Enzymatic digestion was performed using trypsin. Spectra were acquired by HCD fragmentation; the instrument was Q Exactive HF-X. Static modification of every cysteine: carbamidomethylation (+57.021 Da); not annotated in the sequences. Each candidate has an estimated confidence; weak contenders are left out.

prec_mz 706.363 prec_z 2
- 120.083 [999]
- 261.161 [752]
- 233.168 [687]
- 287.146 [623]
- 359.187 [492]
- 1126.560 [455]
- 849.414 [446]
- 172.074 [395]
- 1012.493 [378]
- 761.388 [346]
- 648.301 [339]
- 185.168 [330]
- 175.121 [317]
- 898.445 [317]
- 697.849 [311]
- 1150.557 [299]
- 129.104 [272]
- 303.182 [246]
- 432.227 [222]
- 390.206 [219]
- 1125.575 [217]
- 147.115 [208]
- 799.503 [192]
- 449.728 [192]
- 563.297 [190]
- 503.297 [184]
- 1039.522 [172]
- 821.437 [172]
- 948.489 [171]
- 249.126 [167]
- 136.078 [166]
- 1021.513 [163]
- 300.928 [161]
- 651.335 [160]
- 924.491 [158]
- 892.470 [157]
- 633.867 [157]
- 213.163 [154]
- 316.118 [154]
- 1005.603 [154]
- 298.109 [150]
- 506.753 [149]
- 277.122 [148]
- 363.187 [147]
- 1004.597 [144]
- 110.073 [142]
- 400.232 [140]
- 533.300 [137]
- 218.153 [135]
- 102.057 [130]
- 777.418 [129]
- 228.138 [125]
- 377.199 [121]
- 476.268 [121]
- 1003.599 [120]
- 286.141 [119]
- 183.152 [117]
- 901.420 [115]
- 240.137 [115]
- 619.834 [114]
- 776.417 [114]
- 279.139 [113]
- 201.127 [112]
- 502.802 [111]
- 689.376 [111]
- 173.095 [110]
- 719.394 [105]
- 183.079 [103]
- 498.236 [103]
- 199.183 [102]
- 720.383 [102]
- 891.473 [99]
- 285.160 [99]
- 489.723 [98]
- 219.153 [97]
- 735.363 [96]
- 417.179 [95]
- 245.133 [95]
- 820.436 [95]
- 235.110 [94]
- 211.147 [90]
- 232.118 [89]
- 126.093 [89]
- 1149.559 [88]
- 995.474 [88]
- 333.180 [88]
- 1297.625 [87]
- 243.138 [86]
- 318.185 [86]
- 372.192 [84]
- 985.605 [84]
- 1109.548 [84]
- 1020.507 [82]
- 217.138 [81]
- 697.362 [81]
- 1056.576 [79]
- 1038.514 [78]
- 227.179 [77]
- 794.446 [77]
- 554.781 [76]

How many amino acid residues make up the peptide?
11 residues long.

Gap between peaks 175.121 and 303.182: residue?
The difference is 128.061, which corresponds to glutamine (Q), residue mass 128.059.

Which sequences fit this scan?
{"[+42.0106]-MILNHLTDEQR": 0.99}

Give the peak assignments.
175.121 → y1
303.182 → y2
432.227 → y3
648.301 → y5
761.388 → y6
898.445 → y7
449.728 → y7^2
1012.493 → y8
506.753 → y8^2
1125.575 → y9
563.297 → y9^2
619.834 → y10^2
287.146 → b2
400.232 → b3
651.335 → b5
1109.548 → b9
372.192 → y6-H2O^2
995.474 → y8-NH3
498.236 → y8-NH3^2
554.781 → y9-NH3^2
697.362 → precursor-H2O^2
697.849 → precursor-NH3^2
102.057 → imm(E)
110.073 → imm(H)
Further peaks fit a co-eluting peptide: LFEEATWSIDAK [z=2] - y1 147.115, y2 218.153, b2 261.161, y3 333.180, b3 390.206, y5 533.300, y7 820.436, y8 891.473, y9 1020.507, y10 1149.559